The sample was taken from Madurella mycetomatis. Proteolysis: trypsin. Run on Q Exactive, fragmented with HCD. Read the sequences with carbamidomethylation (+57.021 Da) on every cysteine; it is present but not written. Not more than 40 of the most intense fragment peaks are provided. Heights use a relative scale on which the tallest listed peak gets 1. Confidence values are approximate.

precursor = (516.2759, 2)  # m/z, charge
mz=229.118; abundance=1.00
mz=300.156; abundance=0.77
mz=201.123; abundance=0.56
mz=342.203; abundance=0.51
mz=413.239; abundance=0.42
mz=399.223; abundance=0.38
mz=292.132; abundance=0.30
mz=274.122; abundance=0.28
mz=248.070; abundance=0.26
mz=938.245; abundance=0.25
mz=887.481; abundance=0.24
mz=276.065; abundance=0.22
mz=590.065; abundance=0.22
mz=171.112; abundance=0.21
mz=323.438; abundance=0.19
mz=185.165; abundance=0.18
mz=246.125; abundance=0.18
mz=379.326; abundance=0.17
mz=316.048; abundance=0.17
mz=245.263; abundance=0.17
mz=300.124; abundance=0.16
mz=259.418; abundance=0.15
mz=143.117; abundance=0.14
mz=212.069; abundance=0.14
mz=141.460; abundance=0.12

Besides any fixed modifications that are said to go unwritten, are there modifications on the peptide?
No reportable modification.

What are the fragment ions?
292.13,y2 +CL
229.12,b2 +ID
342.20,b3 +I
413.24,b4 +A
274.12,y2-H2O
201.12,a2
300.16,int(DIA)
399.22,int(DIAV)

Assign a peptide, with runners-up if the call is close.
IDIAVLDCL
Reliability: confident

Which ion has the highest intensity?
The peak at m/z 229.118 is assigned to b2, which represents the first 2 residues (ID), charge 1+.